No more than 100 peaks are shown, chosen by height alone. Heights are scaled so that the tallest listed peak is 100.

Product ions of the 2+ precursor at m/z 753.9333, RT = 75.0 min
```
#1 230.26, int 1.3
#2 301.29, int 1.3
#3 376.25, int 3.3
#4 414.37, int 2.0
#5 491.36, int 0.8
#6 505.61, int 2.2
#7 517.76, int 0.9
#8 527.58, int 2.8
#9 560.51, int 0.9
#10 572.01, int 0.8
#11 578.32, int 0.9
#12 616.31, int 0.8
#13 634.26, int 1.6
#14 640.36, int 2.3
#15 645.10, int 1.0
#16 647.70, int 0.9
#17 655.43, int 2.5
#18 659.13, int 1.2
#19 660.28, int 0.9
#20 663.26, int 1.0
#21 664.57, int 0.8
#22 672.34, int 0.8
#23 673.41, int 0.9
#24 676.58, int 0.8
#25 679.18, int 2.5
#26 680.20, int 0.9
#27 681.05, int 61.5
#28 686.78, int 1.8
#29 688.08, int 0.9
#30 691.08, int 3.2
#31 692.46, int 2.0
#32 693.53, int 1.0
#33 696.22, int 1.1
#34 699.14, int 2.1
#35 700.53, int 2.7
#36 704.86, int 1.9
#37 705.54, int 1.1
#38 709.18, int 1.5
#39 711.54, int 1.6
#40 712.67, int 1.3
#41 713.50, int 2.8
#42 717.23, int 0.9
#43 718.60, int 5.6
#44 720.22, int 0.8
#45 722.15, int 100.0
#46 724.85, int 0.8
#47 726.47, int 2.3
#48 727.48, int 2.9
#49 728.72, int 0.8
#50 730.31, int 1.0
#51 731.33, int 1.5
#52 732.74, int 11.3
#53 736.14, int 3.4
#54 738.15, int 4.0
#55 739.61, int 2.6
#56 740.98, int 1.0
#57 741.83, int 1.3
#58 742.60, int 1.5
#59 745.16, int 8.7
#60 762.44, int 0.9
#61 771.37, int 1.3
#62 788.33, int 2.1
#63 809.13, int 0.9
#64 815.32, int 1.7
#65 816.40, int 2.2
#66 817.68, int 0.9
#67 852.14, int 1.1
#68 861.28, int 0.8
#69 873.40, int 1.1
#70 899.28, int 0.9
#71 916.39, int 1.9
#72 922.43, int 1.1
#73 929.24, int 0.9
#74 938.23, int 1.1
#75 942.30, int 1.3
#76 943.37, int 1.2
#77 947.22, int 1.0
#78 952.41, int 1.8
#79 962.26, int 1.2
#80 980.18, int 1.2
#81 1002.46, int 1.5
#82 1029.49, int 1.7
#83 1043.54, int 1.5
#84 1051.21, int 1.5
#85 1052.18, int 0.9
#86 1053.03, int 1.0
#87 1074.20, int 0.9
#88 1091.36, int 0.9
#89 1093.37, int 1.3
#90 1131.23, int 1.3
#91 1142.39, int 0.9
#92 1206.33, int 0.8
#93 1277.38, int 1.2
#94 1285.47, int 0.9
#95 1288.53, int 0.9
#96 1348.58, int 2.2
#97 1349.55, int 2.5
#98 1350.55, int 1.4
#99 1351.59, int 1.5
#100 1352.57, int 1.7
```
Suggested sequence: [TMT6plex]-ALLQM[Oxidation]AEEK[TMT6plex]
Probability correct: 0.90
Calculated mass: 1505.8529 Da
Intensity explained: 7%
Bond coverage: 5 of 8
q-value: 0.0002
Precursor neutral mass: 1505.852 Da
Assigned peaks: 376.25 -> y1, 414.37 -> b2, 505.61 -> y2, 527.58 -> b3, 655.43 -> b4, 745.16 -> p-H2O 2+

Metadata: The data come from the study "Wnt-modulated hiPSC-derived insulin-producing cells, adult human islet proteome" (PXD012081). The origin of the sample is Homo sapiens. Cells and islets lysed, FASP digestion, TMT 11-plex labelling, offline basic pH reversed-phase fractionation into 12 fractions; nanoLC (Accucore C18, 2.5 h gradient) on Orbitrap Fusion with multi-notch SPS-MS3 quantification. The sample: run type: fraction series; material: hiPSC-derived pancreatic endocrine cells and adult pancreatic islets (mixed in TMT pool); extract: basic pH reversed-phase peptide fraction. The proteins had been digested by trypsin. Acquisition details: instrument Orbitrap Fusion, fragmentation CID. MS2 resolution: low (0.5 m/z tolerance).